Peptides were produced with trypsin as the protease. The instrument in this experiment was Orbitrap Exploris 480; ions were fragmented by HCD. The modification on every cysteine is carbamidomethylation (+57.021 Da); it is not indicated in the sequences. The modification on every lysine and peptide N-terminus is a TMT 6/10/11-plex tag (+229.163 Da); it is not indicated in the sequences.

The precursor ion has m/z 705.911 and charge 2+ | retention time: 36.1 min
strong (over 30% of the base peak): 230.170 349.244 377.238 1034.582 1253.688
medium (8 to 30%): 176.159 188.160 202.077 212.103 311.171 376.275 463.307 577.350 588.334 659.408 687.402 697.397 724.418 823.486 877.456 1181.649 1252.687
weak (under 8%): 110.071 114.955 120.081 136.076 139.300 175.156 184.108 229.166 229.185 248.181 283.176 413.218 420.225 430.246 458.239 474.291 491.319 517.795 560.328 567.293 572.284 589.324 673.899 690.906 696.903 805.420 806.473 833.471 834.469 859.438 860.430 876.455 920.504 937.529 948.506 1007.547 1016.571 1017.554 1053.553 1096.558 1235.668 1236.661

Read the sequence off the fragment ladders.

The uncharged mass of the precursor at m/z 705.911 (2+) is 1409.807 Da.

Take water plus a proton (19.018) as the start and read the y series from the C-terminus:
y1 376.275: +357.257 = K(+229.16)
y2 463.307: +87.032 = S
y3 577.350: +114.043 = N
y4 724.418: +147.068 = F
y5 823.486: +99.068 = V
y6 937.529: +114.043 = N
y7 1034.582: +97.053 = P
Step from the final y ion to the whole peptide (MH+): 376.23 = F with the terminal +229.16

b ladder from the N-terminus, baseline proton = 1.007:
b1 377.238: +376.231 = F with the terminal +229.16
b2 474.291: +97.053 = P
b3 588.334: +114.043 = N
b4 687.402: +99.068 = V
b5 834.469: +147.067 = F
b6 948.506: +114.037 = N
Taking water and the last b ion from MH+ leaves 444.30 = a gap that could be K(+229.16) + S

It matches FPNVFNSK, which is 1409.807 Da by calculation.

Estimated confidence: 99%
Interpreted peaks: 230.17: intact tag, 1034.58: y7, 377.24: b1, 349.24: a1, 724.42: y4, 577.35: y3, 463.31: y2, 212.10: internal PN, 376.28: y1, 697.40: prec-NH3^2+, 823.49: y5, 687.40: b4, 659.41: a4, 311.17: internal PNV, 588.33: b3, 937.53: y6, 948.51: b6, 834.47: b5, 517.80: y7^2+, 120.08: immonium F, 560.33: y3-NH3, 920.50: y6-NH3, 458.24: internal PNVF, 696.90: prec-H2O^2+, 1016.57: y7-H2O, 474.29: b2, 806.47: a5, 572.28: internal PNVFN, 184.11: internal PN-CO